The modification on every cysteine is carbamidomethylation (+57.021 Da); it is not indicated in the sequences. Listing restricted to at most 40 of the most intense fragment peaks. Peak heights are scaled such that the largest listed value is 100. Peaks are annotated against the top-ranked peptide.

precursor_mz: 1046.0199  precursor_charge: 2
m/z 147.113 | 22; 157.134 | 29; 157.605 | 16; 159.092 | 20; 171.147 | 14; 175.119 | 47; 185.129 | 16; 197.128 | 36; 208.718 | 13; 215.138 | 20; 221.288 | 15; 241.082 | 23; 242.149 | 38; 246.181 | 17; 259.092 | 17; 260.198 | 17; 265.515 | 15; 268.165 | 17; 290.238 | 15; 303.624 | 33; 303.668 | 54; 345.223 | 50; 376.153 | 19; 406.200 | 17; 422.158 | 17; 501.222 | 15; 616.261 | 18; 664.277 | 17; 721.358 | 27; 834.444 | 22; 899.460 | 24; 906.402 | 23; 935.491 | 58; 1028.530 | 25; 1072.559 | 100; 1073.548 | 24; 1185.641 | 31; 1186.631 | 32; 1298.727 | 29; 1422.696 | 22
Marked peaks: 175.119 [y1 +R]; 345.223 [y3 +AV]; 721.358 [y6 +NFD]; 834.444 [y7 +L]; 935.491 [y8 +T]; 1072.559 [y9 +H]; 1185.641 [y10 +L]; 1298.727 [y11 +L]; 501.222 [b4]; 664.277 [b5 +Y]; 906.402 [b7 +EL]; 215.138 [a2]; 241.082 [int(EE-H2O)]; 259.092 [int(EE)]
Top candidate: EIEEYELLHTLNFDAVR, 98%
Explained intensity: 45%
Cleavages seen: 10 of 16
Protein match: Phospholipid-transporting ATPase IG (ATP11C, Q8NB49)
Protein positions: 531-547
Taxon: Homo sapiens
Stretches of unproven order: E1-E4, N12-D14, A15-V16

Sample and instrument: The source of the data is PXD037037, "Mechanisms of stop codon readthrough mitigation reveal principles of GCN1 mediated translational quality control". The study's record names Caenorhabditis elegans and Homo sapiens. The study examines how metazoan cells clear proteins made by stop codon readthrough into the 3′UTR, involving the BAG6 chaperone complex and the ribosome collision sensor GCN1. Proteomics covers affinity pull-downs (GFP-Trap interactome and mRNA pull-down of a YFP reporter) from C. elegans and samples from human HEK293 cells. Cleaved with trypsin. Mass spectrometer: Q Exactive HF. Fragmentation method: HCD.